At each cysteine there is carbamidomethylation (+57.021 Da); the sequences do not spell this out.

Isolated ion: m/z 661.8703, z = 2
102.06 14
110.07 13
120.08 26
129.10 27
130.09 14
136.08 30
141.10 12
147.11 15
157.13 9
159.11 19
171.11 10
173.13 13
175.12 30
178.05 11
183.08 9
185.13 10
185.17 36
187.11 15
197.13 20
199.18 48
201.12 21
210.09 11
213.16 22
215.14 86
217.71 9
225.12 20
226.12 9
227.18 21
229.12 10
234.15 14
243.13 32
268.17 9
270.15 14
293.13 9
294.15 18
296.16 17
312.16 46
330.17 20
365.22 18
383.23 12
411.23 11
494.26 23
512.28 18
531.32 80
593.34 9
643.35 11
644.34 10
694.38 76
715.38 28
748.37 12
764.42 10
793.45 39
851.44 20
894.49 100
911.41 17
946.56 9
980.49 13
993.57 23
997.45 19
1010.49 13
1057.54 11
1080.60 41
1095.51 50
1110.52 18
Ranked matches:
* ELSVTVYPTVSK (confidence 0.90)
PTMs: none; Molecular formula: C60H99N13O20; Calculated monoisotopic mass: 1321.7129 Da; Explained intensity: 53%; Cleavages seen: 8 of 11; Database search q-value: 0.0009; Protein: Ig-like domain-containing protein (KB449_04175, A0ABT6TBD4); Position in protein: 399-410; Residues the ladder does not order: E1-L2, P8-V10
Peak labels:
102.06: a1
129.10: y1-H2O
130.09: y1-NH3
136.08: imm(Y)
147.11: y1
159.11: int(SV-CO)
173.13: int(LS-CO)
187.11: int(SV)
201.12: int(LS)
215.14: a2
225.12: b2-H2O
234.15: y2
243.13: b2
312.16: b3-H2O
330.17: b3
411.23: b4-H2O
512.28: b5-H2O
531.32: y5
694.38: y6
793.45: y7
894.49: y8
993.57: y9
1080.60: y10

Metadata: The sample material stems from Cohnella sp. Sample conditions: strain: 56 VKM B-36720; genome: JAZDQE000000000; material: culture supernatant (secretome); extract: in-gel tryptic digest. Proteolytic enzyme: trypsin. Mass spectrometer: Q Exactive HF. Fragmentation method: HCD.